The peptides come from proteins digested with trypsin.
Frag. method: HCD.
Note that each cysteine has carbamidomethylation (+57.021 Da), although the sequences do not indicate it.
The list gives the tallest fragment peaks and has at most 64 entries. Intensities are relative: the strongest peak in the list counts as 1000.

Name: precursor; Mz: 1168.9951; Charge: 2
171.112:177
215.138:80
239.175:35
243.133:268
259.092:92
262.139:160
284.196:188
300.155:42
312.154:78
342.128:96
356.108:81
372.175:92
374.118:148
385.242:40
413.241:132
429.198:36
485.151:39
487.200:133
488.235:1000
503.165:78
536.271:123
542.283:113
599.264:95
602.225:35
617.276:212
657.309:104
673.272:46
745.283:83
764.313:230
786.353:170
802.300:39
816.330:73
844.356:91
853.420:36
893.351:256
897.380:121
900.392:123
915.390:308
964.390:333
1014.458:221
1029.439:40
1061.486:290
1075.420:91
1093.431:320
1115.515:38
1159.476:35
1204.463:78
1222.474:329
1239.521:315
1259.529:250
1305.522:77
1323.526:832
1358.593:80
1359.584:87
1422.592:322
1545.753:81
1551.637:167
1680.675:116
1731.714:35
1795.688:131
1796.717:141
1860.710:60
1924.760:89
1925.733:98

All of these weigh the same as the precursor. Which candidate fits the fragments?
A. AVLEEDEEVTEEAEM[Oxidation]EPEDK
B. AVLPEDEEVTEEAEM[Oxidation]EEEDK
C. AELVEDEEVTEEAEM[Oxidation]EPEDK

Candidate A: AVLEEDEEVTEEAEM[Oxidation]EPEDK. Series b and y, matched ions: 23 for A, 3 for B and 21 for C.

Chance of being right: 99%
Peak annotations: y2+ at 262.14; y4+ at 488.24; y5+ at 617.28; y6+ at 764.31; y7+ at 893.35; y8+ at 964.39; y9+ at 1093.43; y10+ at 1222.47; y11+ at 1323.53; y12+ at 1422.59; y13+ at 1551.64; y14+ at 1680.68; y15+ at 1795.69; y16+ at 1924.76; b2+ at 171.11; b3+ at 284.20; b4+ at 413.24; b5+ at 542.28; b6+ at 657.31; b7+ at 786.35; b8+ at 915.39; b9+ at 1014.46; b10+ at 1115.52; y5-H2O+ at 599.26; y8-CH4SO+ at 900.39; y9-CH4SO+ at 1029.44; y9-H2O+ at 1075.42; y10-H2O+ at 1204.46; y11-CH4SO+ at 1259.53; y11-H2O+ at 1305.52; y12-CH4SO+ at 1358.59; y15-CH4SO+ at 1731.71; b8-H2O+ at 897.38; a4+ at 385.24; int LE-CO at 215.14; int LE at 243.13; int EE at 259.09; int PED at 342.13; int EED-H2O at 356.11; int LEE at 372.18; int EED at 374.12; int LEED at 487.20; int EEDE at 503.17; y12-CH4SO+ 13C at 1359.58